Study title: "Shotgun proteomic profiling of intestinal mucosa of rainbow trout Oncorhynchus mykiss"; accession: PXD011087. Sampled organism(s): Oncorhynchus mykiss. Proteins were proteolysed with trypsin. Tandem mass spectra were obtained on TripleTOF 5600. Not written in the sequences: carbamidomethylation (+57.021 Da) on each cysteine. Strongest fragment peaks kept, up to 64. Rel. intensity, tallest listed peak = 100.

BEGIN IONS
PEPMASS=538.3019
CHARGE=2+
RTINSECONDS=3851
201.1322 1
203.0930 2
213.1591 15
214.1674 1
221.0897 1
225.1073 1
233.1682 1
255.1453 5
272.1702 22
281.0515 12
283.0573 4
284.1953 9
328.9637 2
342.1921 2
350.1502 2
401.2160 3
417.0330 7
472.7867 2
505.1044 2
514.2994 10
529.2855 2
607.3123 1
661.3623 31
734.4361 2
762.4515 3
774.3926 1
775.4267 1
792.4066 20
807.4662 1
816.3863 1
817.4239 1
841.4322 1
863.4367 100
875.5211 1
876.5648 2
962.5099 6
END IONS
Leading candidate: LVAMFLEPR [secure, 99%]
PTMs: none | Molecular formula: C50H82N12O12S | Calculated mass: 1074.5896 Da | Measured neutral mass: 1074.589 Da | Stretches of unproven order: P8-R9
Ion assignments: y2 at 272.17; y3 at 401.22; y4 at 514.30; y5 at 661.36; y6 at 792.41; y7 at 863.44; y8 at 962.51; b2 at 213.16; b3 at 284.20; y2-NH3 at 255.15; y6-H2O at 774.39; internal AMF at 350.15